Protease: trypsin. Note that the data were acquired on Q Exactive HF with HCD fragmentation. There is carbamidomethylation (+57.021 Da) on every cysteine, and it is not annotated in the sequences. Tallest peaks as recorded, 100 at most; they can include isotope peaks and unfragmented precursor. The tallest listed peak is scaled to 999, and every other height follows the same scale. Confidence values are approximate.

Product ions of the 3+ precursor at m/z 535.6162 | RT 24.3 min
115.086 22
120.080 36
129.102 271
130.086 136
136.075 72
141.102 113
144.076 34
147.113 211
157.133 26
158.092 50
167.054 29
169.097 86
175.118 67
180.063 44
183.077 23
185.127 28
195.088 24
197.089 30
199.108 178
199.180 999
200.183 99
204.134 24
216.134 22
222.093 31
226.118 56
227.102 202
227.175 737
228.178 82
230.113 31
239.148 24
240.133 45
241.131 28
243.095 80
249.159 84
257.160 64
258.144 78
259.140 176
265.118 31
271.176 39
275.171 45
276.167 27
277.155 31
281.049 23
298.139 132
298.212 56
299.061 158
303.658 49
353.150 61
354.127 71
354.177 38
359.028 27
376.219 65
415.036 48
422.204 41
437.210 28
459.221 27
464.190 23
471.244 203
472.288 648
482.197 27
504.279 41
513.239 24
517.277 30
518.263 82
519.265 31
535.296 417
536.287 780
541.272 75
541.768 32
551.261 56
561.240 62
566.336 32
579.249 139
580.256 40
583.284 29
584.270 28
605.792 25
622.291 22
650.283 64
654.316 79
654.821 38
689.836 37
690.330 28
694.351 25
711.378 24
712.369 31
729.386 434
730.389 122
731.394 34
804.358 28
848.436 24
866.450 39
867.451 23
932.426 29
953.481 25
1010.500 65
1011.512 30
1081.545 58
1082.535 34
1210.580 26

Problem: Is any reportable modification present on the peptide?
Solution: No, there is none to report.

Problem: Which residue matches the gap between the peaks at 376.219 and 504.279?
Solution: The residue mass of glutamine (Q) is 128.059, which matches the gap of 128.060.

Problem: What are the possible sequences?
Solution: LLAPEAGSHPQQTQK
Est. probability: 99%

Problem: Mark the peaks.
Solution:
a2 199.180
b2 227.175
y6 729.386
y1-H2O 129.102
y1 147.113
int(PE) 227.102
int(PE-CO) 199.108
int(PEAGSH) 579.249
y1-NH3 130.086
int(APE) 298.139
y6 isotope 730.389
int(AP-CO) 141.102
a2 isotope 200.183
int(AP) 169.097
b2 isotope 228.178
y12++ 654.316
y2-NH3 258.144
y10++ 541.272
y3 376.219
y9 1010.500
y2-H2O 257.160
y10 1081.545
int(PQ) 226.118
b3 298.212
y2 275.171
y4 504.279
int(PEAGSH) isotope 580.256
y7 866.450
y12++ isotope 654.821
int(PQQ) 354.177
y13++ 689.836
y6 2nd isotope 731.394
int(QT) 230.113
y6-NH3 712.369
y9 isotope 1011.512
int(PQQTQ) 583.284
int(LA) 185.127
y11 1210.580
int(LA-CO) 157.133
y8 953.481
y11++ 605.792
y6-H2O 711.378
y7-H2O 848.436
y7 isotope 867.451

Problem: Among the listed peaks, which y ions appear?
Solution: y1, y2, y3, y4, y6, y7, y8, y9, y10, y11, y12 and y13.

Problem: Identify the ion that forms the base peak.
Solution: The ion a2 gives the peak at m/z 199.180; it corresponds to the first 2 residues (LL), charge 1+, minus CO.